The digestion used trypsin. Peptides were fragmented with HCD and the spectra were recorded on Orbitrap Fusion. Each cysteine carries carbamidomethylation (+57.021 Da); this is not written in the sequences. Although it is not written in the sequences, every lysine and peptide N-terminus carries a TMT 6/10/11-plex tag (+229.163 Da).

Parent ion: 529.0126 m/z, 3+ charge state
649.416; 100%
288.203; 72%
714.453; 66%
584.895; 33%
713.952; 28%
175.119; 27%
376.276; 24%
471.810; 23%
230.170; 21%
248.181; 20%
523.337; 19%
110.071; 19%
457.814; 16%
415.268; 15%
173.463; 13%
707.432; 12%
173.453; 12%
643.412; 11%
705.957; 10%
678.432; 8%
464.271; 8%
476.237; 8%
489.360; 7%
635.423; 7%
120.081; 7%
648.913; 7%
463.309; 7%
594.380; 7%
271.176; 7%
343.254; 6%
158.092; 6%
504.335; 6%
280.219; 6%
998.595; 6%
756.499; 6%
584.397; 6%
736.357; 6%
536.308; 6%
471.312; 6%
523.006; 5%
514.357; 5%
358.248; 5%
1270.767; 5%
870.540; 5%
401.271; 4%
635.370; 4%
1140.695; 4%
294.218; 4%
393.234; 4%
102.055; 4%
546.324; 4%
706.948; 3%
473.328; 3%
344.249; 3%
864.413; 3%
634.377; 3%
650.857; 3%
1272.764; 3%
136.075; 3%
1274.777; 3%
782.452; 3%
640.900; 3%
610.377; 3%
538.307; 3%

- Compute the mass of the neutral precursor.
  (m/z − 1.00728) × 3 = 1584.016 Da.

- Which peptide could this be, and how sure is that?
  #1 KQNLLLELR 99%

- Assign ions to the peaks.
  * 175.119 = y1
* 288.203 = y2
* 643.412 = y5
* 756.499 = y6
* 870.540 = y7
* 998.595 = y8
* 294.218 = b1²⁺
* 358.248 = b2²⁺
* 415.268 = b3²⁺
* 471.810 = b4²⁺
* 584.895 = b6²⁺
* 649.416 = b7²⁺
* 705.957 = b8²⁺
* 158.092 = y1-NH3
* 271.176 = y2-NH3
* 640.900 = b7-NH3²⁺
* 523.006 = precursor-H2O³⁺
* 523.337 = precursor-NH3³⁺
* 102.055 = E immonium
* 230.170 = whole tag

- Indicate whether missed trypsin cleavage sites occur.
  Total missed: 1 (after K1).

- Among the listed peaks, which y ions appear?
  y1, y2, y5, y6, y7 and y8.

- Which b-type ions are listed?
  b1, b2, b3, b4, b6, b7 and b8.

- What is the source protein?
  BBSome complex member BBS2 (BBS2, Q9BXC9), residues 345 to 353.